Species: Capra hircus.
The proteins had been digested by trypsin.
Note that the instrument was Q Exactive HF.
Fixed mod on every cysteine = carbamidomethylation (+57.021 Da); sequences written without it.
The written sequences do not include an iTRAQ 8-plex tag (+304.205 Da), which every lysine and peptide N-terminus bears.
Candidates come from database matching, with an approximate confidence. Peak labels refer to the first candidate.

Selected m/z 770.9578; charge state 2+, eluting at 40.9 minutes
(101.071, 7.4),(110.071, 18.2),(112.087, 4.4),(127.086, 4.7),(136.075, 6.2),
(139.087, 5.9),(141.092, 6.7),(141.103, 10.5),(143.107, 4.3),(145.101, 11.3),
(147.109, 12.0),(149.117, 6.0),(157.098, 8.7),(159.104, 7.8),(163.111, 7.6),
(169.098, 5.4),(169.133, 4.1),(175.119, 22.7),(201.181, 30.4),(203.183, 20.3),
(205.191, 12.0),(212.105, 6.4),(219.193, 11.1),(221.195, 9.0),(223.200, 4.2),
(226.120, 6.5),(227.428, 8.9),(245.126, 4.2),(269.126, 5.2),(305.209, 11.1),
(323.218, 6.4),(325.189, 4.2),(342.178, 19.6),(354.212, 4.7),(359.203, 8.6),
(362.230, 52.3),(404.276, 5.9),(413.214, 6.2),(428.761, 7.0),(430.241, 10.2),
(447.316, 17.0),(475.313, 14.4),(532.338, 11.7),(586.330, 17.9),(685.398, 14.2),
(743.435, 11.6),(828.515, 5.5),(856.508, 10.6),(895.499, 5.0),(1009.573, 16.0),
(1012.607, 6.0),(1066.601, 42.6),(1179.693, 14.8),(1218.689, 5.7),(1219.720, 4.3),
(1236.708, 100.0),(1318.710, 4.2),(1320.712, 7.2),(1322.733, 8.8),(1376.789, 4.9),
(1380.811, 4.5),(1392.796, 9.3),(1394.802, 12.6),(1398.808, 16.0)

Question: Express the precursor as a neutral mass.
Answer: It comes to 1539.901 Da, via (m/z − 1.00728) × 2.

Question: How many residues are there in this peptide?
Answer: Number of residues: 13.

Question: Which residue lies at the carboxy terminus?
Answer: Arginine, R.

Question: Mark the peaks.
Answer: b1 (362.230); y11 (1066.601); y1 (175.119); y3-NH3 (342.178); y6 (586.330); a2 (447.316); y10 (1009.573); y12 (1179.693); b2 (475.313); y7 (685.398); b3 (532.338); b5 (743.435); b6 (856.508); y4 (430.241); y3 (359.203); y4-NH3 (413.214); b8 (1012.607); int GPN (269.126); y9-NH3 (895.499); imm R-NH3 (112.087); int PNL (325.189); y2-NH3 (245.126)

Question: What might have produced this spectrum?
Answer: GLGPNLVGVAPSR [0.99]

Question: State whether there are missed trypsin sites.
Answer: Zero missed sites.

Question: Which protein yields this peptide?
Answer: Solute carrier family 25 member 36 (A0A8C2NQ59), residues 92 to 104; number of other genes with the same peptide: 3.